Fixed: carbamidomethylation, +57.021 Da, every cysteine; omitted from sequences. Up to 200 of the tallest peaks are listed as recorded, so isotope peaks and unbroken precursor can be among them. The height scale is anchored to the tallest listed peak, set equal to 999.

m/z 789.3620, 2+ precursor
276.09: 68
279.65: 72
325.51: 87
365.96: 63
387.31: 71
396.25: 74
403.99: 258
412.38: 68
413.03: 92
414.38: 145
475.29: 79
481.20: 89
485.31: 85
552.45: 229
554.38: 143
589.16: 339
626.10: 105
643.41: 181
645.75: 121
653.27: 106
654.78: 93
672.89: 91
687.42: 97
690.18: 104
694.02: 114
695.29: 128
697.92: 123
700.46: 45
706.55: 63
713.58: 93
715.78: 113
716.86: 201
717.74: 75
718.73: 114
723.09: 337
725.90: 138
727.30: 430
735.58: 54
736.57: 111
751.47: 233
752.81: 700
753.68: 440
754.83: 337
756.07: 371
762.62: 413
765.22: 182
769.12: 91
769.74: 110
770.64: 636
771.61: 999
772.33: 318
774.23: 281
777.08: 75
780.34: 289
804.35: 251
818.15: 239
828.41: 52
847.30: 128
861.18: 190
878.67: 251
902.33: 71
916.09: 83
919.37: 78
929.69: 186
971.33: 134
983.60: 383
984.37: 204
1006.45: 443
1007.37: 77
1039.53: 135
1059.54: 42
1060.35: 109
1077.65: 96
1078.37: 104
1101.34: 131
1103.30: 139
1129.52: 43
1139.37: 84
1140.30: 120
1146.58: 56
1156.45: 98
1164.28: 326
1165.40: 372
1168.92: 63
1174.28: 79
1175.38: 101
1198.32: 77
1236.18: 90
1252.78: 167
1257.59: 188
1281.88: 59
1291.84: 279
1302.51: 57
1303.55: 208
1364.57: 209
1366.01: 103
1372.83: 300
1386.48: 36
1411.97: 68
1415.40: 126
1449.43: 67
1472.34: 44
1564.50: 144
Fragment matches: 276.09 (y2 +TR), 403.99 (y3 +Q), 475.29 (y4 +A), 589.16 (y5 +N), 804.35 (y7 +SQ), 919.37 (y8 +D), 1006.45 (y9 +S), 1164.28 (y11 +SA), 774.23 (b9), 861.18 (b10 +S), 1103.30 (b12 +QN), 1174.28 (b13 +A), 1302.51 (b14 +Q), 902.33 (y8-NH3), 1059.54 (y10-H2O), 1060.35 (y10-NH3), 396.25 (b5-H2O), 971.33 (b11-H2O), 1156.45 (b13-H2O), 1386.48 (b15-NH3), 780.34 (parent-H2O^2), 1007.37 (y9+i)
Best match: AAEAASASDSQNAQTR (99%)
Chemical formula: C60H100N22O28
Monoisotopic mass: 1576.7077 Da
Explained intensity: 20%
Bond coverage: 9 of 15
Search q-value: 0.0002
Precursor neutral mass: 1576.709 Da
Order not shown by the fragments: A1-A5, S6-A7, T15-R16

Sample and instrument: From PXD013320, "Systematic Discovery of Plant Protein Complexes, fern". The sample derives from Ceratopteris richardii. Enzyme used for proteolysis: trypsin. Run on Orbitrap Fusion. Fragment m/z values are accurate only to about 0.5.